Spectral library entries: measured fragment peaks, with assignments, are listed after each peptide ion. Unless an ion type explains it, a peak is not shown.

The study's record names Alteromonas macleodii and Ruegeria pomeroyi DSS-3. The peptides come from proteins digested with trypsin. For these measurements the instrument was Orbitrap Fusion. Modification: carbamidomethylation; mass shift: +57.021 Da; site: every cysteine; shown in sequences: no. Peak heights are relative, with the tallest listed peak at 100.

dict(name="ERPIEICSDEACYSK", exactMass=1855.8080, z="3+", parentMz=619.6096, mz_values=np.array([175.071, 183.149, 203.066, 211.144, 216.133, 217.082, 220.075, 232.075, 234.144, 245.076, 248.069, 268.140, 269.124, 286.151, 296.106, 304.164, 313.168, 316.114, 324.101, 332.107, 340.186, 343.107, 345.086, 361.116, 363.096, 369.710, 397.208, 403.145, 411.134, 449.726, 468.293, 478.277, 492.141, 496.288, 551.200, 557.238, 560.205, 597.335, 607.319, 625.329, 628.274, 710.418, 720.403, 738.413, 739.304, 757.317, 870.449, 872.343, 898.444, 941.364, 959.376, 1100.500, 1119.407]), intensity_values=np.array([2, 5, 5, 2, 3, 2, 3, 4, 15, 4, 3, 2, 13, 13, 5, 2, 4, 3, 2, 3, 5, 4, 3, 2, 5, 2, 16, 3, 3, 2, 7, 8, 2, 16, 2, 17, 2, 14, 9, 100, 21, 14, 6, 39, 5, 16, 3, 17, 5, 4, 35, 4, 13]), ion=["internal-SD-CO", "internal-PI-CO", "internal-SD", "internal-PI", "y2-H2O", "internal-DE-CO", "internal-CS-CO", "internal-AC", "y2", "internal-DE", "internal-CS", "b2-H2O", "b2-NH3", "b2", "internal-CY-CO", "b5-H2O++", "b5++", "internal-DEA", "internal-CY", "internal-SDE", "internal-PIE", "internal-EAC-H2O", "internal-CSD-H2O", "internal-EAC", "internal-CSD", "b6++", "y3", "internal-SDEA", "internal-CYS", "b7++", "a4", "b4-H2O", "internal-CSDE", "b4", "y9-H2O++", "y4", "y9++", "a5", "b5-H2O", "b5", "y5", "a6", "b6-H2O", "b6", "y6-H2O", "y6", "a7", "y7", "b7", "y8-H2O", "y8", "b9", "y9"])
Match confidence: 99%

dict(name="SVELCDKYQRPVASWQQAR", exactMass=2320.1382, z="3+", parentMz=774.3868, mz_values=np.array([158.092, 159.077, 159.092, 159.113, 169.097, 169.133, 171.112, 175.119, 187.107, 197.128, 201.123, 215.139, 225.123, 229.117, 243.134, 244.129, 246.155, 257.123, 274.122, 276.065, 298.141, 316.150, 389.146, 401.241, 404.158, 429.234, 517.243, 518.188, 599.821, 640.310, 663.853, 669.339, 704.295, 712.353, 745.384, 768.386, 768.707, 809.433, 846.419, 858.432, 866.946, 938.445, 946.961, 994.490, 1003.505, 1042.542, 1059.017, 1059.516, 1068.027, 1181.614, 1475.742]), intensity_values=np.array([2, 3, 2, 100, 1, 2, 2, 22, 57, 7, 2, 10, 2, 4, 4, 2, 2, 1, 1, 4, 1, 36, 4, 1, 1, 5, 6, 1, 7, 6, 9, 18, 2, 19, 29, 7, 2, 44, 7, 4, 30, 9, 61, 2, 40, 24, 9, 14, 58, 2, 2]), ion=["y1-NH3", "internal-AS", "imm. W", "a2", "b2-H2O", "internal-PV-CO", "internal-VA", "y1", "b2", "internal-PV", "internal-VE-CO", "internal-EL-CO", "internal-EL-H2O", "internal-VE", "internal-EL", "internal-DK", "y2", "internal-QQ", "internal-LC", "internal-CD", "b3-H2O", "b3", "internal-LCD", "a4", "internal-CDK", "b4", "internal-LCDK", "internal-ELCD", "y10++", "b10++", "y11++", "y16+++", "b6", "y17+++", "y12++", "precursor-H2O+++", "precursor-NH3+++", "y13++", "y7", "y14-NH3++", "y14++", "y15-NH3++", "y15++", "y16-H2O++", "y16++", "y9", "y17-H2O++", "y17-NH3++", "y17++", "y10-NH3", "b12"])
Match confidence: 99%

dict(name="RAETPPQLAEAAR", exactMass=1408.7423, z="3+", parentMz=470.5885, mz_values=np.array([157.108, 157.133, 158.092, 173.092, 175.119, 185.128, 195.113, 201.087, 211.119, 226.119, 228.146, 229.130, 229.622, 246.155, 269.142, 272.124, 278.148, 300.166, 314.170, 317.193, 323.171, 326.674, 329.192, 357.187, 381.698, 385.209, 390.703, 419.724, 428.229, 429.210, 430.241, 440.225, 446.236, 458.236, 476.763, 500.248, 517.273, 537.275, 555.293, 630.357, 740.404, 741.388, 752.404, 758.415, 780.399, 838.443, 855.468]), intensity_values=np.array([2, 4, 8, 4, 25, 4, 4, 7, 2, 8, 3, 6, 2, 4, 9, 5, 18, 5, 2, 22, 8, 4, 5, 19, 1, 2, 2, 2, 4, 2, 16, 26, 26, 100, 3, 2, 56, 2, 4, 44, 2, 14, 12, 10, 33, 3, 12]), ion=["y1-H2O", "internal-LA-CO", "y1-NH3", "internal-AE-CO", "y1", "internal-LA", "internal-PP", "internal-AE", "b2-NH3", "internal-PQ", "b2", "y2-NH3", "b4++", "y2", "b5-H2O++", "internal-AEA", "b5++", "y3-NH3", "internal-LAE", "y3", "internal-PPQ", "b6++", "a3", "b3", "b7-H2O++", "internal-LAEA", "b7++", "y8-NH3++", "y4-H2O", "y4-NH3", "a4", "b4-H2O", "y4", "b4", "y9++", "y5-NH3", "y5", "b5-H2O", "b5", "y6", "y7-H2O", "y7-NH3", "a7", "y7", "b7", "y8-NH3", "y8"])
Match confidence: 99%

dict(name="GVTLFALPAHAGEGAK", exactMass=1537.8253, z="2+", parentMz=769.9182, mz_values=np.array([157.097, 201.123, 240.134, 258.145, 314.207, 332.196, 353.218, 362.207, 371.231, 419.215, 433.247, 461.234, 532.271, 571.328, 669.330, 819.415, 837.420, 950.504, 1021.542, 1168.613]), intensity_values=np.array([12, 7, 35, 42, 7, 10, 17, 6, 8, 8, 6, 10, 16, 6, 18, 11, 100, 24, 36, 27]), ion=["b2", "y2-NH3", "b3-H2O", "b3", "internal-VTL", "internal-LFA", "b4-H2O", "internal-TLF", "b4", "y9++", "internal-TLFA", "y5", "y6", "b6-H2O", "y7", "y9-H2O", "y9", "y10", "y11", "y12"])
Match confidence: 99%

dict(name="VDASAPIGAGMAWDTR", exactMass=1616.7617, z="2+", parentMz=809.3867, mz_values=np.array([158.092, 159.076, 169.097, 171.113, 175.119, 183.149, 187.071, 187.107, 211.144, 212.103, 215.102, 230.112, 256.092, 258.143, 259.139, 268.165, 274.103, 276.166, 286.139, 327.165, 339.202, 345.140, 355.161, 373.173, 374.170, 391.193, 396.225, 416.213, 426.197, 444.208, 523.248, 527.264, 560.248, 577.272, 587.786, 623.306, 648.309, 779.349, 836.371, 907.407, 947.405, 964.428, 1077.512, 1156.556, 1157.550, 1174.565, 1245.602, 1332.634, 1403.677]), intensity_values=np.array([1, 5, 4, 2, 4, 20, 5, 4, 7, 4, 21, 2, 14, 1, 2, 5, 5, 53, 12, 2, 4, 11, 24, 5, 2, 4, 1, 3, 5, 4, 1, 2, 1, 4, 11, 2, 7, 3, 19, 9, 1, 47, 10, 3, 4, 100, 8, 5, 2]), ion=["y1-NH3", "internal-AS", "internal-AP", "internal-IG", "y1", "internal-PI-CO", "internal-DA", "a2", "internal-PI", "internal-ASA-H2O", "b2", "internal-ASA", "internal-DAS-H2O", "a3", "y2-NH3", "internal-PIG", "internal-DAS", "y2", "b3", "internal-ASAP", "internal-APIG", "internal-DASA", "b4-H2O", "b4", "y3-NH3", "y3", "internal-PIGAG", "a5", "b5-H2O", "b5", "b6-H2O", "internal-PIGAGM", "y4-NH3", "y4", "y11++", "y12++", "y5", "y6", "y7", "y8", "y9-NH3", "y9", "y10", "y11-H2O", "y11-H2O 13C", "y11", "y12", "y13", "y14"])
Match confidence: 99%